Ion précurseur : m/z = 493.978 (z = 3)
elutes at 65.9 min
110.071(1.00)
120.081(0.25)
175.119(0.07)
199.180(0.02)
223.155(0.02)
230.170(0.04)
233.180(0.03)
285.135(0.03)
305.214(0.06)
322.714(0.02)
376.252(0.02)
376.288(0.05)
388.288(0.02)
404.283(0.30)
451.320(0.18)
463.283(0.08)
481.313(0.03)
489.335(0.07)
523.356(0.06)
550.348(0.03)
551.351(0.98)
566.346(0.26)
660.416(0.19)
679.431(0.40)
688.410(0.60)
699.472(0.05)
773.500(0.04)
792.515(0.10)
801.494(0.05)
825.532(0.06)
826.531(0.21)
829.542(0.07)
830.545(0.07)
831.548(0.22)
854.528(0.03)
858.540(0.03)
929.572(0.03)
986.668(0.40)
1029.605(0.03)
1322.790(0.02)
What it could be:
#1 [TMTpro]-VFHILDK[TMTpro] (confidence 99%)
Mods: a TMTpro tag on the N-terminus and a TMTpro tag on K7
Share of listed intensity explained: 74%
Bonds covered: 6 of 6
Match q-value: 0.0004
Source protein: Parvalbumin alpha (Pvalb, P02625)
Explained peaks: 110.07 Imm-H, 120.08 Imm-F, 285.14 FH internal, 305.21 cleaved tag, 376.29 a(1), 404.28 b(1), 451.32 y(1), 523.36 a(2), 551.35 b(2), 566.35 y(2), 660.42 a(3), 679.43 y(3), 688.41 b(3), 773.50 a(4), 792.52 y(4), 801.49 b(4), 929.57 y(5), 1029.61 b(6)

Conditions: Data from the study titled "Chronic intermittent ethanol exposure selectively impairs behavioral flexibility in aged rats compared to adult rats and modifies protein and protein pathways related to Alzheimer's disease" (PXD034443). The sample derives from Rattus norvegicus. Sample details: material: hippocampus; time: young adult (8 weeks old at start); tmt mix: ethanol gavage and water gavage rats; fraction: 18. The digest was prepared with trypsin. The instrument was Q Exactive HF.